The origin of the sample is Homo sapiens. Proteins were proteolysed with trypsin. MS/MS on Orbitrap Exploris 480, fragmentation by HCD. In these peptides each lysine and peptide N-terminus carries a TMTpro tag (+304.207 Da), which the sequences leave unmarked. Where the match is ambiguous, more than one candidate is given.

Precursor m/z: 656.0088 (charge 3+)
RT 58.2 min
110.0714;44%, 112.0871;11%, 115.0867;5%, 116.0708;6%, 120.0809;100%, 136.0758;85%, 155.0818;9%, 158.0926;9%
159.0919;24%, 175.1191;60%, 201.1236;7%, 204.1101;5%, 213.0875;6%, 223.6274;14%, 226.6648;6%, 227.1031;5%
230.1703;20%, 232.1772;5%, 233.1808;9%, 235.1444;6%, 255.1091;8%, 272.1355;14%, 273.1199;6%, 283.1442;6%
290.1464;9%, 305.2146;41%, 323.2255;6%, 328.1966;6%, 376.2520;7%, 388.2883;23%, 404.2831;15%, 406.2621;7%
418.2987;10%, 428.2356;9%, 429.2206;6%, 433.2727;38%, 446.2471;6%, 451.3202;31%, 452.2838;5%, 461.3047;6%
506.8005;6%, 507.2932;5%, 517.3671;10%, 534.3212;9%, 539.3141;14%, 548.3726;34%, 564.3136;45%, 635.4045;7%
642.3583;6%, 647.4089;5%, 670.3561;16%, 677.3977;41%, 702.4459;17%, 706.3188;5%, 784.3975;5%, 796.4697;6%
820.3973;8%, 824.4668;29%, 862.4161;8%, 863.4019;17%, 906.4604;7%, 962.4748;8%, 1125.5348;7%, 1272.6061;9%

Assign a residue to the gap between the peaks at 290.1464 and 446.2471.
Difference 156.1007, in line with arginine (R) (residue mass 156.1011).

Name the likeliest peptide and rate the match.
QMLFYVTAFDRDR
Confidence: 0.99

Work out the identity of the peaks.
Imm-R-NH3 112.0871; Imm-F 120.0809; Imm-Y 136.0758; y(1)-NH3 158.0926; y(1) 175.1191; int(VT) 201.1236; y(3)++ 223.6274; y(2)-H2O 272.1355; y(2)-NH3 273.1199; y(2) 290.1464; cleaved tag 305.2146; y(3)-H2O 428.2356; y(3)-NH3 429.2206; b(1) 433.2727; y(3) 446.2471; b(2) 564.3136; b(3) 677.3977; a(4) 796.4697; b(4) 824.4668; y(7)-H2O 862.4161; y(7)-NH3 863.4019; y(8)-NH3 962.4748; y(9)-NH3 1125.5348; y(10)-NH3 1272.6061

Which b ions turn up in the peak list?
b1, b2, b3 and b4.

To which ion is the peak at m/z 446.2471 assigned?
The identity of the m/z 446.2471 peak is y(3): the last 3 residues (RDR), charge 1+.